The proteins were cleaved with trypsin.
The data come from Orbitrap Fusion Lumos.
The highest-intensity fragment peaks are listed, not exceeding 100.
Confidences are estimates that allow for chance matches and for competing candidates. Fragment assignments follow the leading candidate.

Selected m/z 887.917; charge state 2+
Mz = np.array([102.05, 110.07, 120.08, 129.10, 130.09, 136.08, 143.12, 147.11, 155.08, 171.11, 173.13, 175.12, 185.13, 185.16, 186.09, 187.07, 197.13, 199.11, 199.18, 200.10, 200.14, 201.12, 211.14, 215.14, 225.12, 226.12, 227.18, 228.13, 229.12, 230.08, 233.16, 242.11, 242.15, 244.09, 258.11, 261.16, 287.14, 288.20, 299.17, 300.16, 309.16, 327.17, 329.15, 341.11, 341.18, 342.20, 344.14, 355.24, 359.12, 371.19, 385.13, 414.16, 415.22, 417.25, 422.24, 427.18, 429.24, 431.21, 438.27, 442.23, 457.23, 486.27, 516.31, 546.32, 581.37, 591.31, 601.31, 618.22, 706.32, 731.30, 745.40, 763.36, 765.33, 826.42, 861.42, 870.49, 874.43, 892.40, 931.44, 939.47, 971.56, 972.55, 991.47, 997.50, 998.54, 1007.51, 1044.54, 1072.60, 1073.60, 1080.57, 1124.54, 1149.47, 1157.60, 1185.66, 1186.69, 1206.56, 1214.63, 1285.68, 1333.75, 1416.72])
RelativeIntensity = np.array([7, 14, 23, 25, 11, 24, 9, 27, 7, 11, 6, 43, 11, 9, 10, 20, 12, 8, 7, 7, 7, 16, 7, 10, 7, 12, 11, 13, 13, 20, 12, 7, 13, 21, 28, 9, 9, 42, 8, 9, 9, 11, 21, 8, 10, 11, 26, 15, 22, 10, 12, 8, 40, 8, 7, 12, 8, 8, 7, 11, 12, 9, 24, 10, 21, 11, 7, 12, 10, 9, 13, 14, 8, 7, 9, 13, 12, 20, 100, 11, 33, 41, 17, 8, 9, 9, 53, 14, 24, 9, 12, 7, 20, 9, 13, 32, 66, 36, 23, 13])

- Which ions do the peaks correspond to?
  175.12 y1+ +R | 288.20 y2+ +I | 417.25 y3+ +E | 516.31 y4+ +V | 874.43 y7+ +END | 931.44 y8+ +G | 1044.54 y9+ +L | 1157.60 y10+ +L | 1214.63 y11+ +G | 1285.68 y12+ +A | 1416.72 y13+ +M | 230.08 b3+ +DGG | 359.12 b4+ +E | 618.22 b7+ +MAG | 731.30 b8+ +L | 457.23 y8-H2O++ | 341.11 b4-H2O+ | 242.15 internal-AGL | 244.09 internal-GGE | 300.16 internal-LGE | 329.15 internal-NDV | 342.20 internal-VEI | 355.24 internal-AGLL | 102.05 immonium E

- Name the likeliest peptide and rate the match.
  {"DGGEMAGLLGENDVEIR": 0.99}
Further peaks fit a co-eluting peptide: IDDLLSQVEGDSSELR, charge 2, m/z 888.44; its peaks: 229.12 b2+ | 344.14 b3+ | 591.31 y5+ | 892.40 y8+ | 991.47 y9+ | 1206.56 y11+